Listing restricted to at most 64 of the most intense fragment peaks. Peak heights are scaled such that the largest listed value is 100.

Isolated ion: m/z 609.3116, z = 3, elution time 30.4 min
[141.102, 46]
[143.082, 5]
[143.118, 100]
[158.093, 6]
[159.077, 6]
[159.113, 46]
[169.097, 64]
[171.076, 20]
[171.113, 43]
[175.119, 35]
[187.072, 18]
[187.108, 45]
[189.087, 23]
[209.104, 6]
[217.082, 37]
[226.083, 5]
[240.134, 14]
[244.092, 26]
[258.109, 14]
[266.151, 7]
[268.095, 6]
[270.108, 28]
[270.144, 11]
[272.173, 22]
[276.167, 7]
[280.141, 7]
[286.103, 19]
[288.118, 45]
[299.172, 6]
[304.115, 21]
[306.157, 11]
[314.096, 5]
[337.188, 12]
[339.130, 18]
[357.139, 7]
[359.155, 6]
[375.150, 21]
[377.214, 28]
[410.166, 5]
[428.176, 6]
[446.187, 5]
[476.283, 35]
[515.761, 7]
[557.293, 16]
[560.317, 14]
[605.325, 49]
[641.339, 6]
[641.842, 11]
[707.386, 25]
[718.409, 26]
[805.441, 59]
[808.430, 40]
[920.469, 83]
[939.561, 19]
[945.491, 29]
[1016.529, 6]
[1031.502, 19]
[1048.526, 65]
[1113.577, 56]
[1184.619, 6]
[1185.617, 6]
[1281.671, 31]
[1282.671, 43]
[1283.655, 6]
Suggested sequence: VSTDAAPAPAHTFSQGIR
Chance of being right: 0.99
Bonds covered: 10 of 17
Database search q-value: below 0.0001
From protein: RidA family protein (NMQ05_05565, A0ACD4B9K1)
Observed mass: 1824.913 Da
Labelled peaks:
y1-NH3: 158.093
a2: 159.113
b2-H2O: 169.097
y1: 175.119
b2: 187.108
internal AAP: 240.134
internal DAA: 258.109
internal PAP: 266.151
internal TDA-H2O: 270.108
b3-H2O: 270.144
internal STD-H2O: 286.103
internal TDA: 288.118
internal STD: 304.115
internal PAH: 306.157
internal APAP: 337.188
internal TDAA: 359.155
internal STDA: 375.150
y10^2+: 557.293
y5: 560.317
y12^2+: 641.339
y6: 707.386
y7: 808.430
y8: 945.491
y9: 1016.529
y10: 1113.577
y11: 1184.619
y11 isotope: 1185.617
y12: 1281.671
y12 isotope: 1282.671
Apparently also in the isolation window: AVQDSLEVTTR, charge 2, m/z 609.82; its peaks: b2 171.113, y2 276.167, b3 299.172, y3 377.214, y4 476.283, y5 605.325, y6 718.409, y7 805.441, y8 920.469, y9 1048.526

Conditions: Sample source (organism): Microbacterium sp. Sample details: strain: HG3. Peptides were produced with trypsin as the protease. The data come from Q Exactive HF.